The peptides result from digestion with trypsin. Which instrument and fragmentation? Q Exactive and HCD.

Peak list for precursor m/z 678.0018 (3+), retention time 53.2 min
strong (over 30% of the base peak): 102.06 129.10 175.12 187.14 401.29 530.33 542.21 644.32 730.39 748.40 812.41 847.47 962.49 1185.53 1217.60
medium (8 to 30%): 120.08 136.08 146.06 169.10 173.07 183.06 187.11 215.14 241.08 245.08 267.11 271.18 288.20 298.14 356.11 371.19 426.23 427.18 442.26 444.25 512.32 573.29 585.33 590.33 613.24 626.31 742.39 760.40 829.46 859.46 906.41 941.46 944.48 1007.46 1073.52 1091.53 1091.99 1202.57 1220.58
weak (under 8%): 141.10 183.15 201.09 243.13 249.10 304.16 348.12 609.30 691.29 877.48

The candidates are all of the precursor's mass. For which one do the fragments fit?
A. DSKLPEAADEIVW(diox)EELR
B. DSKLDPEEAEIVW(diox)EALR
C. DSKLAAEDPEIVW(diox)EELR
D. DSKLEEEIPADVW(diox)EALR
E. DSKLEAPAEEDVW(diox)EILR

DSKLEAPAEEDVW(diox)EILR, candidate E. For the b and y ions, the match counts are 6 for A, 3 for B, 3 for C, 4 for D and 16 for E.

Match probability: 90%
Fragment ions: {"imm(E)": 102.06, "internal-AP-CO": 141.10, "internal-AP": 169.10, "y1": 175.12, "internal-EA": 201.09, "internal-LE-CO": 215.14, "internal-LE": 243.13, "internal-ED": 245.08, "y2-NH3": 271.18, "y2": 288.20, "internal-EAP": 298.14, "internal-W(diox)E": 348.12, "b7²⁺": 371.19, "y3": 401.29, "b4-H2O": 426.23, "internal-PAEE": 427.18, "internal-KLEA": 442.26, "b4": 444.25, "y4-H2O": 512.32, "y4": 530.33, "internal-PAEED": 542.21, "b5": 573.29, "b6-H2O": 626.31, "b6": 644.32, "y5-H2O": 730.39, "y5": 748.40, "b8": 812.41, "y6-H2O": 829.46, "y6": 847.47, "b9": 941.46, "y7-H2O": 944.48, "y7": 962.49, "y8-H2O": 1073.52, "y8": 1091.53, "b11": 1185.53, "y9-H2O": 1202.57, "y9": 1220.58}